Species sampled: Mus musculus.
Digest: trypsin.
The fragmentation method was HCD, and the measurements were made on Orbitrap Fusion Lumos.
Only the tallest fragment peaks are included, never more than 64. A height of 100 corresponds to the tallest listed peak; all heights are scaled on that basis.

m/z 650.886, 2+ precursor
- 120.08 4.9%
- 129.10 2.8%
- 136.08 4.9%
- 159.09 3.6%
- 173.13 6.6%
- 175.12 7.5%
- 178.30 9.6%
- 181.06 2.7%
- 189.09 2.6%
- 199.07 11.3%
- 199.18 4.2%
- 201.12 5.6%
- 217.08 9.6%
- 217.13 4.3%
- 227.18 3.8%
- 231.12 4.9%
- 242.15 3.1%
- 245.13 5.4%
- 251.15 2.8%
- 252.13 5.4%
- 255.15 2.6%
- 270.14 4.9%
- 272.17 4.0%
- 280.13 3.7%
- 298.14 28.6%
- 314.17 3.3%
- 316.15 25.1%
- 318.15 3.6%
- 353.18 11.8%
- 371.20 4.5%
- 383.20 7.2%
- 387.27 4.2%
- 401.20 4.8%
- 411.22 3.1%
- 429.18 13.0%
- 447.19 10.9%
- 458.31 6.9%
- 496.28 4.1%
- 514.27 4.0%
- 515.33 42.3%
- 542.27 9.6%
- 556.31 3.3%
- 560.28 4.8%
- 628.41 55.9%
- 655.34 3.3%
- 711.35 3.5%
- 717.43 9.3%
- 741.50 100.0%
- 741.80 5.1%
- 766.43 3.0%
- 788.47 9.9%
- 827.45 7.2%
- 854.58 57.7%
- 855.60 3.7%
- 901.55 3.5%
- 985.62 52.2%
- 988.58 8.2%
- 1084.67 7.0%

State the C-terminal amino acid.
Arginine, symbol R.

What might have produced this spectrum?
* ESVMIIIGALVR | 0.99

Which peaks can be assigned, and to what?
175.12 y1, 387.27 y3, 458.31 y4, 515.33 y5, 628.41 y6, 741.50 y7, 854.58 y8, 985.62 y9, 217.08 b2, 316.15 b3, 447.19 b4, 560.28 b5, 199.07 b2-H2O, 298.14 b3-H2O, 429.18 b4-H2O, 542.27 b5-H2O, 655.34 b6-H2O, 189.09 a2, 199.18 int. II-CO, 227.18 int. II, 231.12 int. VM, 242.15 int. IGA, 245.13 int. MI, 318.15 int. SVM

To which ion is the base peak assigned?
The ion at m/z 741.50 is y7, corresponding to the last 7 residues (IIGALVR), charge 1+.